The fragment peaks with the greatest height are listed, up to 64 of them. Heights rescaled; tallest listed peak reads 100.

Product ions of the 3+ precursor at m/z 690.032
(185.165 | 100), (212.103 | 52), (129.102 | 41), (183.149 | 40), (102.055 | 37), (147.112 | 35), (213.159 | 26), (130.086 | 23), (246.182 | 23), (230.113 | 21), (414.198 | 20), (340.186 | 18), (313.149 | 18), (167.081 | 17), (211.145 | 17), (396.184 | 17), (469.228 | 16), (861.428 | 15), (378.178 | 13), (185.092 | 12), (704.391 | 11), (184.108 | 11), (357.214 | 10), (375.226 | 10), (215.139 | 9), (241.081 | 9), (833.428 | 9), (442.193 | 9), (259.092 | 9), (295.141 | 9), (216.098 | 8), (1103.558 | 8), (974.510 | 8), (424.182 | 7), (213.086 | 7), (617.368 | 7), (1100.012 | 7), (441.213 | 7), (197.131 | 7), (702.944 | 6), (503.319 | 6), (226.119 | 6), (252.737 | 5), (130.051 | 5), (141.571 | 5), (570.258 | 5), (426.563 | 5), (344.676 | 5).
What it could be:
* IVPNTTPLEEIES[Formyl]NKEVK - possible
Explained peaks: imm E 102.055 | y1-H2O+ 129.102 | y1-NH3+ 130.086 | y1+ 147.112 | a2+ 185.165 | b2+ 213.159 | y2+ 246.182 | internal PNT-H2O 295.141 | internal PNT 313.149 | internal PLE 340.186 | y3-H2O+ 357.214 | y3+ 375.226 | internal PNTT 414.198 | internal PLEE 469.228 | y4+ 503.319 | y5+ 617.368 | y7+ 861.428 | y8+ 974.510 | y9+ 1103.558

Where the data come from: The material is from Methanocaldococcus jannaschii. Purified protein run on 12% SDS-PAGE, band cut out, reduced with DTT, in-gel trypsin digestion, C18 desalting; nanoLC (PepMap C18, 25 cm) Q Exactive HF, positive mode, data-dependent top-15 HCD MS/MS. Digestion protease: trypsin. The instrument was Q Exactive HF.